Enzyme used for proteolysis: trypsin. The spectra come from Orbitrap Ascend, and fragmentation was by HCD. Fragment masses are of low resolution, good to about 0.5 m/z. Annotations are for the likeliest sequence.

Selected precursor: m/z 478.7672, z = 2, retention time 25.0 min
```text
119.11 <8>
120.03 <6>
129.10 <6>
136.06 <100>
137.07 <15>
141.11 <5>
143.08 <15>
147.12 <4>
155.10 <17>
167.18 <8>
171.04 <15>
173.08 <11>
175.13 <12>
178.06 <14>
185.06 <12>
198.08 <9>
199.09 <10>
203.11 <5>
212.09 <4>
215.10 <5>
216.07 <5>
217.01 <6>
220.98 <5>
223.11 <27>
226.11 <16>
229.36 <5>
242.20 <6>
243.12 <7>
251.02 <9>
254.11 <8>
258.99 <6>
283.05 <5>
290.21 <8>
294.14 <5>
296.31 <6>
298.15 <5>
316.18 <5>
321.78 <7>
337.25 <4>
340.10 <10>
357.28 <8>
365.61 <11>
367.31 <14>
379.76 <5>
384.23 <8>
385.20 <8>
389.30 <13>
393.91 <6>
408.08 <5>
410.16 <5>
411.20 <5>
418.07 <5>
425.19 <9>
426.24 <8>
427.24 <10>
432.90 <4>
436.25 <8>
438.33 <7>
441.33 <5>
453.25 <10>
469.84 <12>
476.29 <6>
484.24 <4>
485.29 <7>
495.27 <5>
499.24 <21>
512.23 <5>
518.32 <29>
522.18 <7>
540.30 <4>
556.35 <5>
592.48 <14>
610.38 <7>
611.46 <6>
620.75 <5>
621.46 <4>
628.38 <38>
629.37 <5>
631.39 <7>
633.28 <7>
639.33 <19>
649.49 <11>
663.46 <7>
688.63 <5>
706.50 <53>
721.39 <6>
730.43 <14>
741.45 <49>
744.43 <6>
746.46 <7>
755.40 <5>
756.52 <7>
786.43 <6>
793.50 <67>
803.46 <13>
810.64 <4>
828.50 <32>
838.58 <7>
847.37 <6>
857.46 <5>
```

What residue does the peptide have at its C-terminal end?
It is lysine (K).

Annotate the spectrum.
155.10,y1
223.11,a2
251.02,b2
290.21,b3-H2O
367.31,y3
469.84,precursor-H2O²⁺
495.27,y4
592.48,y5
649.49,y6
706.50,y7
793.50,y8

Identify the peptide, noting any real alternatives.
YSGGPQIVK[Label:13C(6)15N(2)]
ID confidence: 0.99
Other possibilities: nothing close

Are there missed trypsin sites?
No.

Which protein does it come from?
Serine/threonine-protein phosphatase 2A 56 kDa regulatory subunit delta isoform (PPP2R5D, Q14738), residues 74 to 82.

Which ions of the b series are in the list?
b2.